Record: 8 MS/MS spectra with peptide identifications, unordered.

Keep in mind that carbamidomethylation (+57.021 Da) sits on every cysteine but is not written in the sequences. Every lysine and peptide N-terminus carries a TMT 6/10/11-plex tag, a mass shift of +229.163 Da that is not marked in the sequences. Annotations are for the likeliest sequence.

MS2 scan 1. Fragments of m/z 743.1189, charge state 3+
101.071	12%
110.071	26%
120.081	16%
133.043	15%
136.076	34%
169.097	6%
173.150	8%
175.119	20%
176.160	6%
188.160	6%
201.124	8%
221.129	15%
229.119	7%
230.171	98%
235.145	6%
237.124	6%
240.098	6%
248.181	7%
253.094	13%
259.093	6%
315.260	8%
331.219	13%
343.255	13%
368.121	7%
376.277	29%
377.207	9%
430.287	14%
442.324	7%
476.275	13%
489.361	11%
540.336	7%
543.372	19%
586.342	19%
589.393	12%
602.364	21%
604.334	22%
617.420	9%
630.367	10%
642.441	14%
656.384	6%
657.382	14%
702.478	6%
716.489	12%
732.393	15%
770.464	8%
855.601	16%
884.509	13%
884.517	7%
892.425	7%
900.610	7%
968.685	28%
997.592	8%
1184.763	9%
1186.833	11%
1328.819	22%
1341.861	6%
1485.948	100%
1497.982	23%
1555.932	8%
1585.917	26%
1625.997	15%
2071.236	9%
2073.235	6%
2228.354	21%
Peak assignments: y1 = 175.12; tag ion = 230.17; b1 = 331.22; b2 = 430.29; b3 = 543.37; y5 = 602.36; b4 = 642.44; y12 = 1585.92; b11 = 1626.00
Match: TVIVPSEKVVDLLSNR
Match confidence: strong, 90%
PTMs: only the fixed ones
Theoretical neutral mass: 2226.3353 Da
Bonds covered: 6 of 15
Source protein: Rho GTPase-activating protein 21 (ARHGAP21, Q5T5U3)
Organism: Homo sapiens
Neutral mass: 2226.335 Da

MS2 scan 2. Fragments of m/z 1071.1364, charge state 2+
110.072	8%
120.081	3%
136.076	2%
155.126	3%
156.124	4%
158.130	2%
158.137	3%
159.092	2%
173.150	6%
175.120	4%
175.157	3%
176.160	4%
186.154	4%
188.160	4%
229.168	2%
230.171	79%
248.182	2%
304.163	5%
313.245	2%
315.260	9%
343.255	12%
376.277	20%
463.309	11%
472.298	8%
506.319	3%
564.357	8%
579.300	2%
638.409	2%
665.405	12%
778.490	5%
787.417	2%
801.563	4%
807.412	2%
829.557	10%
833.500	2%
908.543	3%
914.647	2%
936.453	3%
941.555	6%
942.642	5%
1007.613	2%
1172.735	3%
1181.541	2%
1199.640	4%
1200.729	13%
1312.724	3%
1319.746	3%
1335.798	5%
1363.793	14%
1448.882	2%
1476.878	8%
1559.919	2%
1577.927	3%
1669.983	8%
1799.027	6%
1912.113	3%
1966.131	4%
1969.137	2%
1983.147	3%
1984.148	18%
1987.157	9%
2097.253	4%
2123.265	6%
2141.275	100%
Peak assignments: Y immonium = 136.08; tag ion = 230.17; a1 = 315.26; b1 = 343.26; y1 = 376.28; y2 = 463.31; b2 = 472.30; y3 = 564.36; y4 = 665.41; y5 = 778.49; a3 = 801.56; b3 = 829.56; a4 = 914.65; y6 = 941.56; b4 = 942.64; a6 = 1172.74; y8 = 1199.64; b6 = 1200.73; y9 = 1312.72; a7 = 1335.80; b7 = 1363.79; a8 = 1448.88; b8 = 1476.88; b9-18 = 1559.92; b9 = 1577.93; y10 = 1669.98; y11 = 1799.03; parent = 2141.28
Match: IEKLEEYITTSK
Match confidence: very strong, 99%
PTMs: only the fixed ones
Theoretical neutral mass: 2140.2600 Da
Bonds covered: 10 of 11
Source protein: Structural maintenance of chromosomes protein 1A (SMC1A, Q14683)
Organism: Homo sapiens
Neutral mass: 2140.258 Da

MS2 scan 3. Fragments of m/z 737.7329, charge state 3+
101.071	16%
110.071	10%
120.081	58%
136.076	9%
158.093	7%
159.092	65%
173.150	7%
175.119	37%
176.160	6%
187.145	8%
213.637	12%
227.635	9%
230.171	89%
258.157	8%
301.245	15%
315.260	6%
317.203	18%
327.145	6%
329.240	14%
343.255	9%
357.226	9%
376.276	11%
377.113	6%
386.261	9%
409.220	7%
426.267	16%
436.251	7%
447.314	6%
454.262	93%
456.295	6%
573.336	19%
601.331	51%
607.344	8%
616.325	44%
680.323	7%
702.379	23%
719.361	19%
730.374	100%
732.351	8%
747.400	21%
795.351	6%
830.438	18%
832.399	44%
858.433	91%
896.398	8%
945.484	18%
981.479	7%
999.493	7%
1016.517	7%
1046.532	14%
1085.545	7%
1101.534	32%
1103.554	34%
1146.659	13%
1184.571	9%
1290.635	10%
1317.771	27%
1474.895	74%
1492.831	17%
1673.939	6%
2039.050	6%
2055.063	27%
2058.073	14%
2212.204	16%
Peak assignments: Q immonium = 101.07; Y immonium = 136.08; y1-17 = 158.09; y1 = 175.12; tag ion = 230.17; a1 = 315.26; b1 = 343.26; y3 = 409.22; b4 = 719.36; y11 = 1492.83; b11 = 1673.94
Match: LCTDLGLKDAQEYAR
Match confidence: strong, 90%
PTMs: only the fixed ones
Theoretical neutral mass: 2210.1771 Da
Bonds covered: 5 of 14
Source protein: Intraflagellar transport protein 88 homolog (IFT88, Q13099)
Organism: Homo sapiens
Neutral mass: 2210.177 Da

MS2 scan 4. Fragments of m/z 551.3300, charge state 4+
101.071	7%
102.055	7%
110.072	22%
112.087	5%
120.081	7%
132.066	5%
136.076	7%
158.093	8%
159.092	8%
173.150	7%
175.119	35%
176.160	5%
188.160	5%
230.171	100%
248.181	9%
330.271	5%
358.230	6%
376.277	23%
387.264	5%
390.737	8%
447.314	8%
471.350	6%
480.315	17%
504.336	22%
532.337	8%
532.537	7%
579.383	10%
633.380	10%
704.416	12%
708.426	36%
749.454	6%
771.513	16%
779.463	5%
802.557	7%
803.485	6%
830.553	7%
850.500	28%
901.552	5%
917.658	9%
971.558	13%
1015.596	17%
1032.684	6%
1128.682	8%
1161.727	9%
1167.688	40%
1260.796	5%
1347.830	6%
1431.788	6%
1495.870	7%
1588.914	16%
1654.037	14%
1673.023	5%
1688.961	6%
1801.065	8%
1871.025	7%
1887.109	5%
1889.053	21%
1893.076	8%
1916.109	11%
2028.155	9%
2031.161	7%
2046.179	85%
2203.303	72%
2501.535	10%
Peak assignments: Q immonium = 101.07; E immonium = 102.06; R-17 immonium = 112.09; y1-17 = 158.09; W immonium = 159.09; y1 = 175.12; tag ion = 230.17; b1 = 358.23; b4 = 901.55; b5 = 1015.60; b6 = 1128.68; b9 = 1801.07
Match: QGKENLWKENLR
Match confidence: strong, 90%
PTMs: only the fixed ones
Theoretical neutral mass: 2201.2889 Da
Bonds covered: 6 of 11
Source protein: Intersectin-2 (ITSN2, Q9NZM3)
Organism: Homo sapiens
Neutral mass: 2201.291 Da

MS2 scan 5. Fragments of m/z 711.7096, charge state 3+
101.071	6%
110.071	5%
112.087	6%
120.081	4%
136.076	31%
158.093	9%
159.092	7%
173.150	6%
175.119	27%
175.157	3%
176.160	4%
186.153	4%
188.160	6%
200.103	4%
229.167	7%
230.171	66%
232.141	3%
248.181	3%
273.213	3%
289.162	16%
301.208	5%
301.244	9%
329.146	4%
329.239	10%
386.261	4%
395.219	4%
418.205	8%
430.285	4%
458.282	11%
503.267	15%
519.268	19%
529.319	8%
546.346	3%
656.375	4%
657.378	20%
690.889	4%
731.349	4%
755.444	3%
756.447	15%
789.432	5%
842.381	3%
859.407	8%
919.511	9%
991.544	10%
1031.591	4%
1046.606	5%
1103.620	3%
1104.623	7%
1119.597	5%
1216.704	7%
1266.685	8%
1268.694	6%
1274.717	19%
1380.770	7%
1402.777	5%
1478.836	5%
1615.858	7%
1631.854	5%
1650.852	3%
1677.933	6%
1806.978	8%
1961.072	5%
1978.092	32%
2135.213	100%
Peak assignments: Q immonium = 101.07; R-17 immonium = 112.09; y1-17 = 158.09; W immonium = 159.09; y1 = 175.12; tag ion = 230.17; y2 = 232.14; a1 = 273.21; b1 = 301.21; b3 = 503.27; y4 = 519.27; y6 = 731.35; y7-17 = 842.38; y7 = 859.41; b5 = 1046.61; b7 = 1274.72; b8 = 1402.78
Match: ASDWKLDQPDWTGR
Match confidence: very strong, 99%
PTMs: only the fixed ones
Theoretical neutral mass: 2132.1056 Da
Bonds covered: 8 of 13
Source protein: Adaptin ear-binding coat-associated protein 1 (NECAP1, Q8NC96)
Organism: Homo sapiens
Neutral mass: 2132.107 Da

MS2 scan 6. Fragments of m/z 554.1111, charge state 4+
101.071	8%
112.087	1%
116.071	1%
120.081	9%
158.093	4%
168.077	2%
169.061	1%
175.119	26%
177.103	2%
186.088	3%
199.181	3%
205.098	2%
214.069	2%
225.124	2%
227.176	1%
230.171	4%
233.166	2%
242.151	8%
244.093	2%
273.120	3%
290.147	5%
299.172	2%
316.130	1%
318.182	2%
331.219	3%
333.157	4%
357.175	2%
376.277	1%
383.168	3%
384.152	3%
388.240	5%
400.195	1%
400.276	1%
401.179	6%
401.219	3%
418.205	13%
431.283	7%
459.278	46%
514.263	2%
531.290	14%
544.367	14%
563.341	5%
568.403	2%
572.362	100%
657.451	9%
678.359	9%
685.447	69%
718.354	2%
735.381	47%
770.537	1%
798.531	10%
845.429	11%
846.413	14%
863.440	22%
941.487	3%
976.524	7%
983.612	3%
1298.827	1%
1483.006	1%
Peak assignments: tag ion = 230.17; y1 = 376.28; b2 = 400.28; b3 = 563.34; b8 = 1298.83; y9 = 1483.01
Match: GLYPAPLKIIDVVK
Match confidence: strong, 90%
PTMs: only the fixed ones
Theoretical neutral mass: 2212.4167 Da
Bonds covered: 5 of 13
Source protein: Trifunctional enzyme subunit alpha, mitochondrial (HADHA, P40939)
Organism: Homo sapiens
Neutral mass: 2212.415 Da

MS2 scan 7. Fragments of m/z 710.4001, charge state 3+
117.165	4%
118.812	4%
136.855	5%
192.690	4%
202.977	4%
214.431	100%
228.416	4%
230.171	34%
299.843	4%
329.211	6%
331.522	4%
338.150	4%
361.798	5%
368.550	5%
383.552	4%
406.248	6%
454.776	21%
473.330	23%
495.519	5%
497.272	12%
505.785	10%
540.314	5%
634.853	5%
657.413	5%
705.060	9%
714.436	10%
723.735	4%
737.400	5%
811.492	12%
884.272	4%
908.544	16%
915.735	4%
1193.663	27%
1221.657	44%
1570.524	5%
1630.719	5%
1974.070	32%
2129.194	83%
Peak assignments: tag ion = 230.17; y4^2+ = 329.21; y6^2+ = 406.25; y7^2+ = 454.78; y2 = 473.33; b8-17^2+ = 497.27; b8^2+ = 505.79; y4 = 657.41; y5 = 714.44; y6 = 811.49; y7 = 908.54; a10 = 1193.66; b10 = 1221.66; parent = 2129.19
Match: TQSRPGGPPNPPGPSPK
Match confidence: strong, 90%
PTMs: only the fixed ones
Theoretical neutral mass: 2128.1795 Da
Bonds covered: 6 of 16
Source protein: Protein Wiz (WIZ, O95785)
Organism: Homo sapiens
Neutral mass: 2128.178 Da

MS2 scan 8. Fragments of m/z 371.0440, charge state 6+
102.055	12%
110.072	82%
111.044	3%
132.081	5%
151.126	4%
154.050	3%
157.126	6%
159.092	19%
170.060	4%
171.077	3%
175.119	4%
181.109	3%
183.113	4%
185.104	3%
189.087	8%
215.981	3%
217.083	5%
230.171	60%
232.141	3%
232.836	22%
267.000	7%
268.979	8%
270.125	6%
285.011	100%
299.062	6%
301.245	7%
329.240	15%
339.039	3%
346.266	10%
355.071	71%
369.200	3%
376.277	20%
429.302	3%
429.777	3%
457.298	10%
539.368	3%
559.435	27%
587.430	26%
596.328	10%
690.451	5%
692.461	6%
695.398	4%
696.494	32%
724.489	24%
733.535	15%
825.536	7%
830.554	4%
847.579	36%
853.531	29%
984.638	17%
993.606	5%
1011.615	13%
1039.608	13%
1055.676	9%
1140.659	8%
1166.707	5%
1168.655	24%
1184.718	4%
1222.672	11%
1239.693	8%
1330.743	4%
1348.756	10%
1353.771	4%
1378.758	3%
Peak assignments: E immonium = 102.06; H immonium = 110.07; y1 = 175.12; y3^2+ = 185.10; tag ion = 230.17; y2 = 232.14; a1 = 301.25; b1 = 329.24; y3 = 369.20; a2 = 429.30; b2 = 457.30; y6 = 596.33; y7 = 695.40; y11 = 1222.67; y13 = 1378.76
Match: VQVSEAGVHRPHVGGIHGR
Match confidence: very strong, 99%
PTMs: only the fixed ones
Theoretical neutral mass: 2220.2191 Da
Bonds covered: 9 of 18
Source protein: E3 ubiquitin-protein ligase UHRF2 (UHRF2, Q96PU4)
Organism: Homo sapiens
Neutral mass: 2220.220 Da

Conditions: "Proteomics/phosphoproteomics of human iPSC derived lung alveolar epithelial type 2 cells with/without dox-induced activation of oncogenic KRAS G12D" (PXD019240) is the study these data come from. Origin (species): Homo sapiens. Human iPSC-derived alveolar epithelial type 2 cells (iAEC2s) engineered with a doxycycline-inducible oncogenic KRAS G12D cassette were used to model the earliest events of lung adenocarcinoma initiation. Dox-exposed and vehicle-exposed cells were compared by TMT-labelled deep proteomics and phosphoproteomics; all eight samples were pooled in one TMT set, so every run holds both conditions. Proteolytic enzyme: trypsin. What were the spectra measured on? Q Exactive HF-X. Multiply charged fragments may be listed at their singly charged m/z, since the data were charge-deconvoluted.